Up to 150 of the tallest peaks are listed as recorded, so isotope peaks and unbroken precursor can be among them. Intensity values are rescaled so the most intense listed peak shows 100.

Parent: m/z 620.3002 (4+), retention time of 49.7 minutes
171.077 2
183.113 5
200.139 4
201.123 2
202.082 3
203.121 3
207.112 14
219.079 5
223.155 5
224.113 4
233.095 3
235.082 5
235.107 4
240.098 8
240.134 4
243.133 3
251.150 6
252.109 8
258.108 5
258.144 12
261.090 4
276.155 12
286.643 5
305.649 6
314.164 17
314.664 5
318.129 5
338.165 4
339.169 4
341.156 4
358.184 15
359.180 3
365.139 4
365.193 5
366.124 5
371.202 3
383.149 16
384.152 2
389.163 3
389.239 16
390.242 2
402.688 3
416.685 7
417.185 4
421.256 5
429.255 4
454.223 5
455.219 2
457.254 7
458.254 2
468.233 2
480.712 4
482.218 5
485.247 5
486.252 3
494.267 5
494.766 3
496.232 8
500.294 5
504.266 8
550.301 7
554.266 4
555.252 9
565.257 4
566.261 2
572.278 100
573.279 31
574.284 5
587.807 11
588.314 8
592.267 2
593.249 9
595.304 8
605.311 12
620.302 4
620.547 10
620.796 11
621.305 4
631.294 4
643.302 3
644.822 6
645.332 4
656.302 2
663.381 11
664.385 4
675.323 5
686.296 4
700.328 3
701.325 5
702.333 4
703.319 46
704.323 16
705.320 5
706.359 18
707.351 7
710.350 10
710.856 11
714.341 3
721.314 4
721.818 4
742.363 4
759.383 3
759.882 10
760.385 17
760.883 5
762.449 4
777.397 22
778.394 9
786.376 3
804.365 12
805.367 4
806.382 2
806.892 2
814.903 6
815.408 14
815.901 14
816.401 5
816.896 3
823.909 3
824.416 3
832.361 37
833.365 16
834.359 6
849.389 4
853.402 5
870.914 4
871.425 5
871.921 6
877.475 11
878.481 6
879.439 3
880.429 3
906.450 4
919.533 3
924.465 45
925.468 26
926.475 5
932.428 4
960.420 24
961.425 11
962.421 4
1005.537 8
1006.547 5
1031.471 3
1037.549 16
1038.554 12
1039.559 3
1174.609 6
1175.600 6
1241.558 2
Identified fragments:
* 276.155 = y2 +EK
* 389.239 = y3 +L
* 504.266 = y4 +D
* 605.311 = y5 +T
* 706.359 = y6 +T
* 777.397 = y7 +A
* 924.465 = y8 +F
* 1037.549 = y9 +L
* 1174.609 = y10 +H
* 587.807 = y10++
* 710.350 = y12++ +MN
* 759.882 = y13++ +V
* 823.909 = y14++ +Q
* 202.082 = b2 +SN
* 358.184 = b3 +R
* 457.254 = b4 +V
* 572.278 = b5 +D
* 286.643 = b5++
* 703.319 = b6 +M
* 832.361 = b7 +E
* 416.685 = b7++
* 960.420 = b8 +Q
* 480.712 = b8++
* 721.314 = b12++
* 258.144 = y2-H2O
* 486.252 = y4-H2O
* 759.383 = y7-H2O
* 906.450 = y8-H2O
* 454.223 = y8-NH3++
* 814.903 = y14-H2O++
* 341.156 = b3-NH3
* 554.266 = b5-H2O
* 555.252 = b5-NH3
* 686.296 = b6-NH3
* 429.255 = a4
* 675.323 = a6
* 804.365 = a7
* 932.428 = a8
* 620.302 = precursor++++
* 223.155 = HL-CO internal
* 224.113 = NH-CO internal
* 233.095 = ME-CO internal
* 240.098 = EQ-H2O internal
* 243.133 = LE internal
* 251.150 = HL internal
* 252.109 = NH internal
* 258.108 = EQ internal
* 261.090 = ME internal
* 318.129 = TTD internal
* 365.193 = NHL internal
* 371.202 = RVD internal
* 383.149 = MNH internal
* 389.163 = ATTD internal
* 482.218 = VMNH internal
* 485.247 = NRVD internal
* 496.232 = MNHL internal
* 384.152 = MNH internal 13C
* 390.242 = y3 13C
* 417.185 = b7++ 13C
* 458.254 = b4 13C
* 573.279 = b5 13C
* 574.284 = b5 13C2
* 588.314 = y10++ 13C
* 620.547 = precursor++++ 13C
* 620.796 = precursor++++ 13C2
* 704.323 = b6 13C
* 705.320 = b6 13C2
* 710.856 = y12++ 13C
* 721.818 = b12++ 13C
* 760.385 = y13++ 13C
* 760.883 = y13++ 13C2
* 778.394 = y7 13C
* 805.367 = a7 13C
* 824.416 = y14++ 13C
* 833.365 = b7 13C
* 925.468 = y8 13C
* 926.475 = y8 13C2
* 961.425 = b8 13C
* 962.421 = b8 13C2
* 1038.554 = y9 13C
* 1039.559 = y9 13C2
Putative IDs:
1. SNRVDMEQVMNHLFATTDLEK (confidence 99%)
Mods: none
Mass error: +1.5 ppm
Stretches of unproven order: S1-N2, M10-N11, E20-K21

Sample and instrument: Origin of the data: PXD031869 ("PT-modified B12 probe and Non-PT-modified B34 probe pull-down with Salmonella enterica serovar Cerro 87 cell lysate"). The analysed material came from Salmonella enterica subsp. enterica serovar Cerro. Streptavidin bead pull-down with biotinylated DNA probes, SDS-PAGE, in-gel trypsin digestion, Strata X desalting, nano-LC C18 (44 min gradient), Q Exactive HCD MS/MS, Mascot search. Recorded for this sample: strain: Cerro 87; material: cell lysate pull-down; medium: LB; treatment: PT-modified DNA probe B12 pull-down. Digestion protease: trypsin. What were the spectra measured on? Q Exactive.